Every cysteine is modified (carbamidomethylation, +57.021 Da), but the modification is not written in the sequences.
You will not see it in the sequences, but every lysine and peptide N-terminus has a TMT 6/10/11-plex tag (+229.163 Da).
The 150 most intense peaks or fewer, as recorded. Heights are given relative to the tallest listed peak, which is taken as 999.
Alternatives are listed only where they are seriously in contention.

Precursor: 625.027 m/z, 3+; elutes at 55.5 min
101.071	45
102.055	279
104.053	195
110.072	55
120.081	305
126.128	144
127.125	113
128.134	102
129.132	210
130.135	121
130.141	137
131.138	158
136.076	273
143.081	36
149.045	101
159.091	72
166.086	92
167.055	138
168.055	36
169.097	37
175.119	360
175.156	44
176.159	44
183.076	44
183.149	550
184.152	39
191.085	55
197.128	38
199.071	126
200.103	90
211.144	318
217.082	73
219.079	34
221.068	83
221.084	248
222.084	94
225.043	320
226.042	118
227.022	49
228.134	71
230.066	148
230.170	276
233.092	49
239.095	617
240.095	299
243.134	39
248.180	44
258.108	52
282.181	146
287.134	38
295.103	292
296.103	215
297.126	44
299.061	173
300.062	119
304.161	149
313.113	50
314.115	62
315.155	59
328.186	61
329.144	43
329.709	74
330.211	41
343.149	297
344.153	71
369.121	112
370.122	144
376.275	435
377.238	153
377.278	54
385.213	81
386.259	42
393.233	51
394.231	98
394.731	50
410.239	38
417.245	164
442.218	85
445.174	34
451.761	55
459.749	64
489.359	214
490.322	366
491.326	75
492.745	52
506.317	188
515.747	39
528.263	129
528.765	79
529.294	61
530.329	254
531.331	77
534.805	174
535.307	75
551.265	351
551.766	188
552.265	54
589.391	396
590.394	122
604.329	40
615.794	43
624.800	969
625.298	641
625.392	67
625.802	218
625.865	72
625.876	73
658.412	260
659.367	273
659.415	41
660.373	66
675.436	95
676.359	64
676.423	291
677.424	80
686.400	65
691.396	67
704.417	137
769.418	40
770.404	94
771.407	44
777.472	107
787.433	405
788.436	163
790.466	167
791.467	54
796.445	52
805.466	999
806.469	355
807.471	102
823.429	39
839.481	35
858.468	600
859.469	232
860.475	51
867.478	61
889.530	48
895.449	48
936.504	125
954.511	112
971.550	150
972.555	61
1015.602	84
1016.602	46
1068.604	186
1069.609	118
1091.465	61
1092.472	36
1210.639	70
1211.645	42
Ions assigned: 101.071 imm(Q), 102.055 imm(E), 120.081 imm(F), 126.128 reporter, 127.125 reporter, 128.134 reporter, 129.132 reporter, 130.135 reporter, 130.141 reporter, 131.138 reporter, 175.119 y1, 230.170 cleaved tag, 282.181 internal PLA, 287.134 y2-17, 304.161 y2, 329.144 internal AQE, 377.238 b1, 385.213 y6-18(2+), 410.239 internal PLAQ, 417.245 y3, 490.322 b2, 491.326 b2 iso1, 530.329 y4, 531.331 y4 iso1, 534.805 y9(2+), 535.307 y9(2+) iso1, 589.391 b3, 590.394 b3 iso1, 658.412 b4-18, 659.367 y5, 659.415 b4-18 iso1, 660.373 y5 iso1, 676.423 b4, 677.424 b4 iso1, 769.418 y6-18, 770.404 y6-17, 771.407 y6-17 iso1, 777.472 a5, 787.433 y6, 788.436 y6 iso1, 805.466 b5, 806.469 b5 iso1, 807.471 b5 iso2, 858.468 y7, 859.469 y7 iso1, 860.475 y7 iso2, 971.550 y8, 972.555 y8 iso1, 1015.602 b7, 1016.602 b7 iso1, 1068.604 y9, 1069.609 y9 iso1
Assignment: FLVSEPLAQELIER (high, 99%)
PTMs: only the fixed ones; Elemental formula: C83[13C]4H142N19[15N]O25; Intensity explained: 43%; Bond coverage: 13 of 13; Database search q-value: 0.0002; Order taken from the database: none

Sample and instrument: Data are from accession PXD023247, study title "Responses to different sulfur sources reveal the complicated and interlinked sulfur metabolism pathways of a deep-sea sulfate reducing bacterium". The sample under study is from Oceanidesulfovibrio marinus. A sulfate-reducing bacterium isolated from deep-sea cold seep sediment was grown in sulfate-reducing medium with different added sulfur sources (sulfate, thiosulfate, sulfite, sulfide) or incubated in situ at a cold seep versus the laboratory, and its proteome was compared by TMT-labelled quantitative proteomics. The runs are high-pH reverse-phase fractions of a pooled TMT-labelled peptide mixture. Sample conditions: run type: fraction series; strain: CS1; material: cells. Digested with trypsin. Acquired on Q Exactive Plus with HCD.